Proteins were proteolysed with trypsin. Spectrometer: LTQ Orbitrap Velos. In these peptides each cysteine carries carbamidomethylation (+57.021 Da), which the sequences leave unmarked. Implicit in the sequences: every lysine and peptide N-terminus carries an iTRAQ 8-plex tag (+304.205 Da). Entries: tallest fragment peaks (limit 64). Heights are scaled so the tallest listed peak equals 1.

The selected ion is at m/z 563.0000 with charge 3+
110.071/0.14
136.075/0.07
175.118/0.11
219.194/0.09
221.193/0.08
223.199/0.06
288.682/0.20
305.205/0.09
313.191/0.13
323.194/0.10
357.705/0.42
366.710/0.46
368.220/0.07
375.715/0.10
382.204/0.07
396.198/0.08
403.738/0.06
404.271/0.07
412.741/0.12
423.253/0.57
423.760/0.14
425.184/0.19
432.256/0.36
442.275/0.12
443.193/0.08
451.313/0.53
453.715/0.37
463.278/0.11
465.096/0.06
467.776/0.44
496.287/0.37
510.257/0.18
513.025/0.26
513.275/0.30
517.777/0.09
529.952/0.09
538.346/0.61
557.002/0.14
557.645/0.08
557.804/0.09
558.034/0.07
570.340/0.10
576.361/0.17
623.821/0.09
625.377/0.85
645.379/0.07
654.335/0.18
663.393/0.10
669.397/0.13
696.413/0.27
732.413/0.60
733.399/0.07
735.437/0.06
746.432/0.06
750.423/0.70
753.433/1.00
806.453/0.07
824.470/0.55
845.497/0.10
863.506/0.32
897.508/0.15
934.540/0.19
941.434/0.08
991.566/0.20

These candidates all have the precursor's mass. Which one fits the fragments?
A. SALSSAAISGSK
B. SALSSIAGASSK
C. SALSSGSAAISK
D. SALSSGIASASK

SALSSIAGASSK, listed as B.

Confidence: 0.99
Matched peaks:
- y1+, 451.31
- y2+, 538.35
- y3+, 625.38
- y3++, 313.19
- y4+, 696.41
- y5+, 753.43
- y6+, 824.47
- y6++, 412.74
- b2+, 463.28
- b3+, 576.36
- b4+, 663.39
- b5+, 750.42
- b6+, 863.51
- b7+, 934.54
- b8+, 991.57
- y6-H2O+, 806.45
- y6-H2O++, 403.74
- b4-H2O+, 645.38
- b5-H2O+, 732.41
- b6-H2O+, 845.50